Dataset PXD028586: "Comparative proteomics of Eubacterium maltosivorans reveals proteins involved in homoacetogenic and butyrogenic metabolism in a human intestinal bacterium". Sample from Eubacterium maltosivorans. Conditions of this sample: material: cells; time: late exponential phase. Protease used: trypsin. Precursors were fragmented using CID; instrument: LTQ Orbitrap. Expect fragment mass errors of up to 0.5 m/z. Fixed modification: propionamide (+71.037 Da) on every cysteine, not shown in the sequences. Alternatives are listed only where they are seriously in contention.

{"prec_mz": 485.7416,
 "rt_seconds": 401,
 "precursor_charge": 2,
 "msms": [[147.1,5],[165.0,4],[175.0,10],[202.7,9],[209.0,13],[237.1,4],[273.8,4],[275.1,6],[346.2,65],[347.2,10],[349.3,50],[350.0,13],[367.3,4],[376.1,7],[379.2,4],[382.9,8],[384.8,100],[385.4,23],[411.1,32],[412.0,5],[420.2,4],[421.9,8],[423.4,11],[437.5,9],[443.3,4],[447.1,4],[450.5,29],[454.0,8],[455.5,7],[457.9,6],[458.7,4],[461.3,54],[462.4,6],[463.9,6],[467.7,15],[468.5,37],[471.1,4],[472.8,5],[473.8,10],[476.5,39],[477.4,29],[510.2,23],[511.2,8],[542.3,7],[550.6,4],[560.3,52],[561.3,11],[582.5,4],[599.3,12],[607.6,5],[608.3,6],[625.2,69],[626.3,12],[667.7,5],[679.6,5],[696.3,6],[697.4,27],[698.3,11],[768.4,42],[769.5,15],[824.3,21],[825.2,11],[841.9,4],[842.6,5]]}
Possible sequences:
#1 AMAHVN(+0.98)AGAK: 99%
Modified residues: deamidation on N6
Molecular formula: C40H67N13O13S
Calculated mass: 969.4702 Da
Share of listed intensity explained: 69%
From protein: Glyceraldehyde-3-phosphate dehydrogenase (gap, A0A4P9CD46)
Location: 108-117
Observed mass: 969.469 Da
Residues whose order the peaks leave open: G8-A9
Annotation:
147.1  y1
275.1  y3
346.2  y4
461.3  y5
560.3  y6
697.4  y7
349.3  y7++
768.4  y8
384.8  y8++
450.5  y9++
411.1  b4
510.2  b5
625.2  b6
696.3  b7
824.3  b9
542.3  y6-H2O
608.3  b6-NH3
175.0  a2
476.5  parent-H2O++
412.0  b4 isotope
462.4  y5 isotope
511.2  b5 isotope
561.3  y6 isotope
626.3  b6 isotope
698.3  y7 isotope
769.5  y8 isotope
825.2  b9 isotope